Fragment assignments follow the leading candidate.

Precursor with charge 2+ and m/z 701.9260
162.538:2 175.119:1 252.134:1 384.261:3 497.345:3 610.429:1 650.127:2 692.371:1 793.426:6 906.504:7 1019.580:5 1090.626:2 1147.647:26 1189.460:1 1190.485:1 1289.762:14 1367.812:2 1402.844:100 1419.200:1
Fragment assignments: y1 +R at 175.119 | y6 at 692.371 | y7 +T at 793.426 | y8 +L at 906.504 | y9 +I at 1019.580 | y10 +A at 1090.626 | y11 +G at 1147.647 | y12 +K(+14.02) at 1289.762 | b4 at 384.261 | b5 +I at 497.345 | b6 +L at 610.429 | precursor at 1402.844
Putative peptide: LK(+14.02)GAILTTMLATR
Est. probability: 0.90
Mods: methylation on K2
Calculated monoisotopic mass: 1401.8378 Da
Bonds covered: 8 of 12
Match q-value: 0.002
Observed mass: 1401.837 Da

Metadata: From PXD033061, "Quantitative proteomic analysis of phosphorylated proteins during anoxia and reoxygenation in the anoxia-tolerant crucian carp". Sample: Carassius carassius. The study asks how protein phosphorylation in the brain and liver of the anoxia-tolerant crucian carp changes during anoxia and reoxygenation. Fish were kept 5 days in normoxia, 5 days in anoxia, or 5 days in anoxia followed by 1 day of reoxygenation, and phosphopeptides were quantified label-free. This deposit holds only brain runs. The sample: material: brain; extract: phosphopeptides (TiO2 enrichment). The digestion used trypsin. Instrument of acquisition: Q Exactive.